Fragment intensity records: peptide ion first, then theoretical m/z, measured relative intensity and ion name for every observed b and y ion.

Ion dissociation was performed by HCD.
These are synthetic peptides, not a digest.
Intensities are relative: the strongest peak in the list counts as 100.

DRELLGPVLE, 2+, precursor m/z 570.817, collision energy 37
684.367,100 b6
880.489,59 b8
261.145,46 y2
148.060,39 y1
627.346,19 b5
514.262,11 b4
781.420,7 b7
993.573,6 b9
401.178,5 b3
391.214,5 b7^2+
342.687,4 b6^2+
272.135,2 b2
457.266,2 y4
314.177,1 b5^2+
360.213,1 y3
440.748,1 b8^2+

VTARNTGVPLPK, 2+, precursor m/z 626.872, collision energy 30
244.166,100 y2
1009.579,79 b10
799.442,52 b8
981.584,37 y9
454.302,15 y4
147.113,10 y1
700.374,7 b7
448.751,6 b9^2+
400.225,4 b8^2+
896.495,1 b9
553.819,1 b11^2+
357.250,1 y3
491.296,1 y9^2+
505.293,1 b10^2+
350.690,1 b7^2+
428.262,1 b4

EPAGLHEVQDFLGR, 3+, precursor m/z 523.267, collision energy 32
607.320,100 y5
345.224,63 y3
492.293,62 y4
232.140,41 y2
735.378,34 y6
550.778,31 y9^2+
671.349,30 y12^2+
635.831,16 y11^2+
175.119,16 y1
834.447,15 y7
963.489,13 y8
833.415,4 b8
303.156,3 b6^2+
719.875,2 y13^2+
1100.548,2 y9
368.193,2 y6^2+
605.304,2 b6
304.164,2 y5^2+
246.650,2 y4^2+
173.116,1 y3^2+

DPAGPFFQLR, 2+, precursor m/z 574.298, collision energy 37
864.473,100 y7
807.451,71 y6
935.510,52 y8
213.087,46 b2
563.330,29 y4
284.124,28 b3
710.398,27 y5
175.119,20 y1
341.146,12 b4
416.262,10 y3
404.229,9 y6^2+
288.203,6 y2
516.785,3 y9^2+
432.740,2 y7^2+
1032.562,1 y9

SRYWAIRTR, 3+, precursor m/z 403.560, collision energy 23
483.269,100 y7^2+
664.320,38 b5
517.780,21 b8^2+
401.738,20 y6^2+
175.119,17 y1
593.283,14 b4
332.664,12 b5^2+
276.167,11 y2
467.256,9 b7^2+
297.145,9 b4^2+
407.204,8 b3
308.698,6 y5^2+
244.140,4 b2

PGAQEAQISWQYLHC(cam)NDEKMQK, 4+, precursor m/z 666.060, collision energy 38
483.220,100 b5
354.177,85 b4
682.315,81 b7
554.257,70 b6
136.075,69 imm Y
147.113,68 y1
1189.509,51 y9
1052.450,44 y8
406.212,40 y3
595.258,39 y9^2+
155.081,38 b2
226.119,36 b3
275.171,22 y2
892.419,21 y7
933.917,21 y14^2+
733.332,20 y11^2+
795.400,20 b8
1465.656,18 y11
882.432,18 b9
663.349,18 y5
797.361,16 y12^2+
1302.593,15 y10
890.401,14 y13^2+
534.307,13 y4
990.459,11 y15^2+

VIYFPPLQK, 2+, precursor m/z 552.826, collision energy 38
582.361,100 y5
213.160,20 b2
485.308,20 y4
729.429,8 y6
892.493,5 y7
275.171,4 y2
147.113,4 y1
291.684,3 y5^2+
376.223,2 b3
388.255,2 y3

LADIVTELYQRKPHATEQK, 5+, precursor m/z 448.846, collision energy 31
300.155,100 b3
576.972,48 y14^3+
500.276,31 y12^3+
147.113,26 y1
413.239,26 b4
693.368,24 y11^2+
185.128,23 b2
749.910,18 y12^2+
543.290,18 y13^3+
576.299,14 y5
275.171,12 y2
462.581,8 y11^3+
611.836,7 y10^2+
814.431,7 y13^2+
810.410,6 y7
405.709,5 y7^2+
512.308,5 b5
505.262,4 y4
547.807,4 y9^2+
357.182,3 y6^2+

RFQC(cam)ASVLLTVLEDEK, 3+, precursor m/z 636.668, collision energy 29
849.404,100 b7
833.425,99 y7
962.488,65 b8
633.309,57 y5
946.509,48 y8
732.377,46 y6
750.335,31 b6
520.225,25 y4
481.747,19 b8^2+
1059.593,19 y9
391.182,13 y3
588.813,12 b10^2+
375.671,11 b6^2+
1075.572,10 b9
538.289,10 b9^2+
276.155,9 y2
663.303,9 b5
425.205,8 b7^2+
147.113,6 y1
592.266,5 b4
296.637,4 b4^2+
473.758,4 y8^2+
432.235,4 b3
332.155,3 b5^2+
1176.619,3 b10
1245.694,2 y11
417.216,2 y7^2+
1275.688,1 b11

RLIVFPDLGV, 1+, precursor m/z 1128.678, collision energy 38
841.493,100 b7
482.345,16 b4
500.271,12 y5
629.413,12 b5
726.466,9 b6

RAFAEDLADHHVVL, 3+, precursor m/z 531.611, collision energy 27
632.297,100 b11^2+
681.831,79 b12^2+
690.321,35 b6
731.365,20 b13^2+
231.170,18 y2
132.102,11 y1
790.421,8 y7
1126.528,7 b10
803.405,7 b7
563.767,6 b10^2+
575.294,6 b5
452.256,5 y8^2+
989.469,5 b9
446.251,5 b4
719.383,4 y6
395.714,3 y7^2+
604.357,3 y5
375.214,2 b3
345.664,2 b6^2+
402.206,2 b7^2+
467.298,2 y4
509.769,1 y9^2+
437.725,1 b8^2+
302.682,1 y5^2+
288.150,1 b5^2+
874.442,1 b8
1018.532,1 y9

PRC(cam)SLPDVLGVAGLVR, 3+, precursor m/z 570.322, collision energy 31
671.420,100 y7
515.330,48 y5
826.388,47 b7
925.456,33 b8
444.293,33 y4
413.697,32 b7^2+
784.504,22 y8
614.308,21 b5
463.232,20 b8^2+
414.192,16 b3
614.398,14 y6
1095.562,11 b10
548.284,10 b10^2+
175.119,6 y1
519.774,4 b9^2+
501.224,3 b4
1038.540,3 b9
274.187,3 y2
387.271,2 y3
883.572,2 y9
998.599,2 y10
356.184,2 b6^2+
307.703,1 y6^2+
392.756,1 y8^2+
307.658,1 b5^2+
254.161,1 b2
597.819,1 b11^2+
251.116,1 b4^2+
1194.630,1 b11